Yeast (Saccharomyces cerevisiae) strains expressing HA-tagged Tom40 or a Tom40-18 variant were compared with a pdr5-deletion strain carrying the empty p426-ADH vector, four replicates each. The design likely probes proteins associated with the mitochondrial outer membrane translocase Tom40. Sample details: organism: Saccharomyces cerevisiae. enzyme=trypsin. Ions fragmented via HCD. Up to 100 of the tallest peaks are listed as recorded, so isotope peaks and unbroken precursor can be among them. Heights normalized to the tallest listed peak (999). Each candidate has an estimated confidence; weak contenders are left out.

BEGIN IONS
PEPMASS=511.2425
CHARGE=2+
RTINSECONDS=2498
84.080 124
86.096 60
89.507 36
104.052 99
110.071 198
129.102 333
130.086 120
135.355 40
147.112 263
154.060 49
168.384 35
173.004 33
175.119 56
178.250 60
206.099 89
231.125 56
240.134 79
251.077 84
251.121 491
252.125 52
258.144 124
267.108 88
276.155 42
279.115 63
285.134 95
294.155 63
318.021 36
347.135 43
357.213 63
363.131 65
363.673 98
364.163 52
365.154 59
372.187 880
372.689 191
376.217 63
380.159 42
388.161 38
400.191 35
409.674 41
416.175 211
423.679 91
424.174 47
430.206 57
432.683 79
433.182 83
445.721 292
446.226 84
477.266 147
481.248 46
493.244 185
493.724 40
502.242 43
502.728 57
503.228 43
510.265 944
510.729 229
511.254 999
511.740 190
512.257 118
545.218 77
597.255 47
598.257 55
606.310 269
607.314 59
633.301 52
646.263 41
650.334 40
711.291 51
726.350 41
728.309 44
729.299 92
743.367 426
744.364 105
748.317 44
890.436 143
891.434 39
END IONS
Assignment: MFHETTQK (99%)
Elemental formula: C44H68N12O14S
Monoisotopic mass: 1020.4699 Da
Intensity explained: 54%
Cleavages seen: 6 of 7
Neutral mass: 1020.470 Da
Peaks accounted for: [(84.080, "imm. K-NH3"), (104.052, "imm. M"), (110.071, "imm. H"), (129.102, "y1-H2O"), (130.086, "y1-NH3"), (147.112, "y1"), (251.121, "a2"), (252.125, "a2 13C"), (258.144, "y2-NH3"), (267.108, "int(HE)"), (279.115, "b2"), (285.134, "int(FH)"), (363.673, "y6-NH3²⁺"), (365.154, "b6-H2O²⁺"), (372.187, "y6²⁺"), (372.689, "y6²⁺ 13C"), (376.217, "y3"), (416.175, "b3"), (445.721, "y7²⁺"), (446.226, "y7²⁺ 13C"), (477.266, "y4"), (502.242, "prec-H2O²⁺"), (502.728, "prec-NH3²⁺"), (503.228, "prec-NH3²⁺ 13C"), (545.218, "b4"), (606.310, "y5"), (607.314, "y5 13C"), (646.263, "b5"), (729.299, "b6-H2O"), (743.367, "y6"), (744.364, "y6 13C"), (890.436, "y7"), (891.434, "y7 13C")]